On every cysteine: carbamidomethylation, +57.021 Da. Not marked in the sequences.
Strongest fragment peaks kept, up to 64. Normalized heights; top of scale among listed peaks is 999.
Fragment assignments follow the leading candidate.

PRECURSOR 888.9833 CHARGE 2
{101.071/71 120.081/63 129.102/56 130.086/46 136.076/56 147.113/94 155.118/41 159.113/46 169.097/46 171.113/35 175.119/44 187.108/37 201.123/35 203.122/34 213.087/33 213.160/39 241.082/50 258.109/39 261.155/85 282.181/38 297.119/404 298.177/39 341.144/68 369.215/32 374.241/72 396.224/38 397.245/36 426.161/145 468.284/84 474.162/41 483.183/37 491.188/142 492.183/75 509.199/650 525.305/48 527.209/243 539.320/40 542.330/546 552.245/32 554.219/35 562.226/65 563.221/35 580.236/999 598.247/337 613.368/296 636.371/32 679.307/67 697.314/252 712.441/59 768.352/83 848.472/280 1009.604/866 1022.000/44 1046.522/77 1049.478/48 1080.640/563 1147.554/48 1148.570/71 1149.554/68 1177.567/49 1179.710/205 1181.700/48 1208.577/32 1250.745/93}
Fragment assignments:
y1: 147.113
y2: 261.155
y3: 374.241
y5: 542.330
y6: 613.368
y7: 712.441
y10: 1009.604
y11: 1080.640
y12: 1179.710
y13: 1250.745
b3: 297.119
b4: 426.161
b5: 527.209
b6: 598.247
b7: 697.314
b8: 768.352
y1-H2O: 129.102
y1-NH3: 130.086
y5-NH3: 525.305
b5-H2O: 509.199
b6-H2O: 580.236
b7-H2O: 679.307
b12-NH3: 1147.554
int(AP): 169.097
int(AV): 171.113
int(SL): 201.123
int(LV): 213.160
int(QE): 258.109
int(PAL): 282.181
int(PSL): 298.177
int(APSL): 369.215
int(PALN): 396.224
int(PSLV): 397.245
int(PSLVA): 468.284
imm. Q: 101.071
Suggested sequence: (pyro)-QGQETAVAPSLVAPALNK [0.99]
Mods: cyclisation to pyroglutamate on the N-terminus; Molecular formula: C78H129N21O26; Mass error: +5.8 ppm; Bonds covered: 12 of 17; Protein's organism: Homo sapiens; Precursor neutral mass: 1775.952 Da

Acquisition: Sample organism: Homo sapiens. The sample: material: cell line; strain: SKOV3IP1. Digestion of the proteins employed trypsin. Frag. method: HCD.